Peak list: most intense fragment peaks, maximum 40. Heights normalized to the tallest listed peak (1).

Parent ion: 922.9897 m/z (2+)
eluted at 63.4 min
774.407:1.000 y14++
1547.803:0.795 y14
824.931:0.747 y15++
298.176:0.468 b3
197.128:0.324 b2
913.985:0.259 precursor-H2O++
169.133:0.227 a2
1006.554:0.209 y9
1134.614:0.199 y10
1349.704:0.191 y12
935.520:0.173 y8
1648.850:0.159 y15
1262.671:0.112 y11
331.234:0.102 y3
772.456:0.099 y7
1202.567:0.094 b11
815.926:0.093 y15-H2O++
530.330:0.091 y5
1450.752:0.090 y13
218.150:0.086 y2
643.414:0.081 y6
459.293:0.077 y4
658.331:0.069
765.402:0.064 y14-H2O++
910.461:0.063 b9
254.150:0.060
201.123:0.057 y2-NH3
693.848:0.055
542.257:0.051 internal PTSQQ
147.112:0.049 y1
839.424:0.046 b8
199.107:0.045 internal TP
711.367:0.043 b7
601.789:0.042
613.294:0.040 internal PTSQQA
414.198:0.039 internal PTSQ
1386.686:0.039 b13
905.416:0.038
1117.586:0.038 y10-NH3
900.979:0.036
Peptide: PVTPTSQQAYELAQLAK
Match confidence: 99%
Calculated monoisotopic mass: 1843.9680 Da | Backbone bonds with an ion: 15 of 16 | Stretches of unproven order: P1-V2

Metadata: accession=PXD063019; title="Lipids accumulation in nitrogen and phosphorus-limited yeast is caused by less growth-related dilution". Species in the dataset: Yarrowia lipolytica and Rhodotorula toruloides. Sample conditions: strain: IFO0880; material: cells; method: label-free data-dependent acquisition, Orbitrap Fusion Lumos. Digested with trypsin. Fragment ions were generated by HCD.